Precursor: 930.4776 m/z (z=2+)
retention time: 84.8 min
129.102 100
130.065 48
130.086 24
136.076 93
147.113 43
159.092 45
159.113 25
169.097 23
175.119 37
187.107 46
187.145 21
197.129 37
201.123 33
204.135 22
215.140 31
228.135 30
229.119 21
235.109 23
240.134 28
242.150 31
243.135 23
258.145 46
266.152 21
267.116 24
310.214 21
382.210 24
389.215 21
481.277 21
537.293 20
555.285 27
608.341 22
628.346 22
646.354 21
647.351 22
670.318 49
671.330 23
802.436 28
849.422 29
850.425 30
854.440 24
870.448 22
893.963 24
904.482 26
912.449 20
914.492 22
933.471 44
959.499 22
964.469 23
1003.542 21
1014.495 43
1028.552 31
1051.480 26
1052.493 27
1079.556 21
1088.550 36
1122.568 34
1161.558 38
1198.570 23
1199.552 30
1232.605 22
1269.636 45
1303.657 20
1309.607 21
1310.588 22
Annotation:
129.102	y1-H2O
136.076	imm(Y)
258.145	b3
187.107	b2
1269.636	y11
147.113	y1
1122.568	y10
201.123	y2-NH3
240.134	b3-H2O
159.113	a2
130.086	y1-NH3
169.097	b2-H2O
959.499	y9
Best candidate: SVAFSVFYDAIDIVDAK
Confidence: probable, 90%
PTMs: none | Chemical formula: C87H130N18O27 | Calculated monoisotopic mass: 1858.9353 Da | Intensity explained: 29% | Backbone bonds with an ion: 6 of 16 | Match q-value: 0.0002 | Precursor neutral mass: 1858.941 Da

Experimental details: Organism of origin: Maribacter sp. MAR_2009_72. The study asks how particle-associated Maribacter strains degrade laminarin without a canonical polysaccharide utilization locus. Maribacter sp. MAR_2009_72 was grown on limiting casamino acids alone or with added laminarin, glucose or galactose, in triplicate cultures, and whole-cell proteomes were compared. Sample details: strain: MAR_2009_72 (DSM 29384); material: cells; medium: HaHa_100V with 0.3 g/L casamino acids; treatment: galactose; dose: 2 g/L; time: harvest at OD600 0.25. Digest: trypsin. Instrument and fragmentation method: Q Exactive HF, HCD.